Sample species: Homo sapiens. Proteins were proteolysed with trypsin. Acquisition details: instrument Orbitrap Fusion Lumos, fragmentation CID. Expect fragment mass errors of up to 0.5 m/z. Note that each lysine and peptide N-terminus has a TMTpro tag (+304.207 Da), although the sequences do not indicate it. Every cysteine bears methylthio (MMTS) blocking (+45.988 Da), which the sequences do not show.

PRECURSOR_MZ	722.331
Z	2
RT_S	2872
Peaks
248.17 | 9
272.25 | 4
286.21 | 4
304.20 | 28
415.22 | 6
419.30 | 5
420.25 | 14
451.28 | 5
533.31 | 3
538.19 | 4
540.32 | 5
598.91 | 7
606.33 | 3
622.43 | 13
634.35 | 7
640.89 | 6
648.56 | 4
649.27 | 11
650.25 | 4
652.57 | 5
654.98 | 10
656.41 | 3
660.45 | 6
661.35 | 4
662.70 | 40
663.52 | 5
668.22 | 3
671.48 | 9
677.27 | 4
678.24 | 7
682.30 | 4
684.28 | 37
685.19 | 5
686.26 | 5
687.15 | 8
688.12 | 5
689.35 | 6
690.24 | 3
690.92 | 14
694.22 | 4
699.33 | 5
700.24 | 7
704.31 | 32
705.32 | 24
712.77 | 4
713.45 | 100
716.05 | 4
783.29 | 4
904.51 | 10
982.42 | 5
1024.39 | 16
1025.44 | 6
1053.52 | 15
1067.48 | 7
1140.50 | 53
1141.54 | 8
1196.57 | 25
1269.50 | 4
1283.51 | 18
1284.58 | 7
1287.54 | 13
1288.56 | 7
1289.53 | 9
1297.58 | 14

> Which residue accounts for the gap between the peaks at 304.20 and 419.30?
The observed gap, 115.10, agrees with the residue mass of aspartate (D), 115.03.

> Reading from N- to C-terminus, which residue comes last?
Arginine, i.e. R.

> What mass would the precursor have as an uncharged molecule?
1442.647 Da, where the mass equals 2 times (m/z − 1.00728).

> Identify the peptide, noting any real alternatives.
DTICNQDER - very high

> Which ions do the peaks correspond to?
[(286.21, "y2-H2O"), (304.20, "y2"), (419.30, "y3"), (420.25, "b1"), (606.33, "a3"), (634.35, "b3"), (713.45, "precursor-H2O²⁺"), (783.29, "b4"), (1024.39, "y8"), (1140.50, "b7"), (1141.54, "b7 isotope"), (1269.50, "b8")]

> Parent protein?
Coronin-1C (CORO1C, Q9ULV4), residues 453 to 461.

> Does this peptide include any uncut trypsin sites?
Missed cleavages: none.

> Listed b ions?
b1, b3, b4, b7 and b8.

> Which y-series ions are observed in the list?
y2, y3 and y8.